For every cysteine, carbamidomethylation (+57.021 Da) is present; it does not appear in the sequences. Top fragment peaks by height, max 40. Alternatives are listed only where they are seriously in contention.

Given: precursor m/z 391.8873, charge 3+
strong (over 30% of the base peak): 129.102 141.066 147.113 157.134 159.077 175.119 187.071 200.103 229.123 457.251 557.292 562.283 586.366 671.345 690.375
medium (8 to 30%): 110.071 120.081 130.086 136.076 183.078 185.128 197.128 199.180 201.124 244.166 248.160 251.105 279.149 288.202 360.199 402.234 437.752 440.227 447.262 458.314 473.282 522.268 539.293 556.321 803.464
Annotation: 129.102 -> y1-H2O; 130.086 -> y1-NH3; 147.113 -> y1; 159.077 -> a2; 187.071 -> b2; 248.160 -> y2; 402.234 -> y7^2; 437.752 -> y8^2; 562.283 -> y5; 690.375 -> y6; 803.464 -> y7
Sequence: GELALKDAQTK - 0.99
Mods: none; Formula: C50H88N14O18; Theoretical neutral mass: 1172.6401 Da; Matched intensity: 30%; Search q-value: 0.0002; Taxon: Bos taurus; Neutral mass: 1172.640 Da; Stretches of unproven order: G1-E2, D7-Q9

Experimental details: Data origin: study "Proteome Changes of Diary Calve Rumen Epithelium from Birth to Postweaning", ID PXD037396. Derived from Bos taurus. Conditions of this sample: strain: Holstein; material: rumen epithelium. Digestion: trypsin. Recorded with HCD fragmentation (instrument: Q Exactive HF).